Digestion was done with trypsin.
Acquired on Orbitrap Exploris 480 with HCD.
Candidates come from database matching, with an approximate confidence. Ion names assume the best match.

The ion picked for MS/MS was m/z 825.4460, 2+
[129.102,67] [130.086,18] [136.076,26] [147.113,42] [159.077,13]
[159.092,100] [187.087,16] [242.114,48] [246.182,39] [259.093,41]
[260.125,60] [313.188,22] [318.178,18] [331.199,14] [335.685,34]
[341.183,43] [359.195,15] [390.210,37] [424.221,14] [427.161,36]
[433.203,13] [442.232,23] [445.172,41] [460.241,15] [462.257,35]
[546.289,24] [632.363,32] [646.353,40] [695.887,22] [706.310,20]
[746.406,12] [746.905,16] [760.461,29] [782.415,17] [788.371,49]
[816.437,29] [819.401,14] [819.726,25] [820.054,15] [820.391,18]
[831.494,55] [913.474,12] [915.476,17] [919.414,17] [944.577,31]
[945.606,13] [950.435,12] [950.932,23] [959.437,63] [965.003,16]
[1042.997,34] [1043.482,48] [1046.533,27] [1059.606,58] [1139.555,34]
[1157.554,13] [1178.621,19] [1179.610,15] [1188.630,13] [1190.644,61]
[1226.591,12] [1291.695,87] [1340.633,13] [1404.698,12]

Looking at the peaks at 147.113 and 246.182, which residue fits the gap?
That is a gap of 99.069, so it matches valine (V) (residue mass 99.068).

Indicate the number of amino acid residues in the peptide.
Number of residues: 16.

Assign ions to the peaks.
147.113: y1 +K; 246.182: y2 +V; 462.257: y4 +SE; 632.363: y6 +AV; 760.461: y7 +K; 831.494: y8 +A; 944.577: y9 +I; 1059.606: y10 +D; 1190.644: y11 +M; 1291.695: y12 +T; 646.353: y12^2+; 695.887: y13^2+ +V; 746.406: y14^2+ +T; 159.077: b2 +TG; 260.125: b3 +T; 359.195: b4 +V; 460.241: b5 +T; 706.310: b7 +MD; 819.401: b8 +I; 1188.630: b12; 1404.698: b14 +SE; 129.102: y1-H2O; 130.086: y1-NH3; 242.114: b3-H2O; 341.183: b4-H2O; 442.232: b5-H2O; 331.199: a4; 816.437: prec-H2O^2+; 746.905: y14^2+ 13C

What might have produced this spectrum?
- TGTVTMDIAKAVSEVK | almost certain, 99%

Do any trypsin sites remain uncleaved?
Yes, 1; the enzyme did not cut after K10.

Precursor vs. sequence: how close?
A theoretical m/z of 825.4426 puts the error at +4.2 ppm.